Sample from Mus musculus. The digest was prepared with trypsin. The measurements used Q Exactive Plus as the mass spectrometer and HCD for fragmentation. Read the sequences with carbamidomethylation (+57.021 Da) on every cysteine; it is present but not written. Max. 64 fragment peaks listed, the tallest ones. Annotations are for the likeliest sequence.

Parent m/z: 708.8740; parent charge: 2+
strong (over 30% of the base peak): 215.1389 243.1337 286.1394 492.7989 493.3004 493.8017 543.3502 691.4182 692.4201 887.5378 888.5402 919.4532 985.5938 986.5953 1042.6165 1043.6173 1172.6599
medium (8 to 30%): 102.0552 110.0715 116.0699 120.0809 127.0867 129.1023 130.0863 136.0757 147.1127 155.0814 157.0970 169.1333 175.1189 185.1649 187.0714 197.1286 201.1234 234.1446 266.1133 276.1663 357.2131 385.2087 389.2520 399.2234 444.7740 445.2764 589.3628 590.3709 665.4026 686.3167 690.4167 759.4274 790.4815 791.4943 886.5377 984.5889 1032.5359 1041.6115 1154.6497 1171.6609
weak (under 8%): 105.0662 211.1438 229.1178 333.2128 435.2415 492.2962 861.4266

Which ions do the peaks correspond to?
102.0552 is imm(E), 129.1023 is a2, 130.0863 is y1-NH3, 147.1127 is y1, 157.0970 is b2, 234.1446 is y2, 286.1394 is b3, 333.2128 is y3, 357.2131 is a4, 385.2087 is b4, 543.3502 is y5, 759.4274 is y7, 919.4532 is y8, 1032.5359 is y9

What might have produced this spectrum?
1. VGEVLCTDPLVSK 99%

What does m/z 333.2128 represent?
It is y3 at m/z 333.2128: the last 3 residues (VSK), charge 1+.

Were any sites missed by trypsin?
None were missed.

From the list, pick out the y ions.
y1, y2, y3, y5, y7, y8 and y9.

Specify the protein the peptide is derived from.
Succinate-semialdehyde dehydrogenase, mitochondrial (Aldh5a1, Q8BWF0), residues 255 to 267.